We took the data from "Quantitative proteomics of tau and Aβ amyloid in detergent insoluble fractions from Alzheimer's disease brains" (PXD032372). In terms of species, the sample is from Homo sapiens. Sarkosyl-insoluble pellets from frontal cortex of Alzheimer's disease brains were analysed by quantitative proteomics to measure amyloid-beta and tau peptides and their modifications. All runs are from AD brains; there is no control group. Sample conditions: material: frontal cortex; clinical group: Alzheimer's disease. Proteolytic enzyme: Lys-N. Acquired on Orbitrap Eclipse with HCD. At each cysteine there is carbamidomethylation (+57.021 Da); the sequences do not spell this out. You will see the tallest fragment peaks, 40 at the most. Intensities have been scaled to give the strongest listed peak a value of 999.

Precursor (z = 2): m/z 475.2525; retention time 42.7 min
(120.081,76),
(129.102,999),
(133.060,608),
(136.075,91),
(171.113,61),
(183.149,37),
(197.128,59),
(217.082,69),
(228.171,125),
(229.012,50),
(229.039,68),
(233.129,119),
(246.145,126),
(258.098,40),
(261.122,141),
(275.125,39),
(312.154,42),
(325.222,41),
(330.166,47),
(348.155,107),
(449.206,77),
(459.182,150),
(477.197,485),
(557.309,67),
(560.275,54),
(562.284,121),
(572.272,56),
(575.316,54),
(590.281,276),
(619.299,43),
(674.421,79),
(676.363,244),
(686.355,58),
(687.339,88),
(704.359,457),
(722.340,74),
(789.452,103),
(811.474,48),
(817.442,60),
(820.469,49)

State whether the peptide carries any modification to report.
No, none.

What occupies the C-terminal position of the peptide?
It is glycine (G).

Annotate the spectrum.
133.060: y2 +GG
246.145: y3 +L
722.340: y7
228.171: b2 +KV
325.222: b3 +P
575.316: b5 +YS
704.359: b6 +E
817.442: b7 +L
557.309: b5-H2O
686.355: b6-H2O
687.339: b6-NH3
676.363: a6
789.452: a7
312.154: int SEL-H2O
330.166: int SEL
348.155: int PYS
477.197: int PYSE
590.281: int PYSEL
136.075: Y immonium

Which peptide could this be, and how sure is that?
- KVPYSELGG [99%]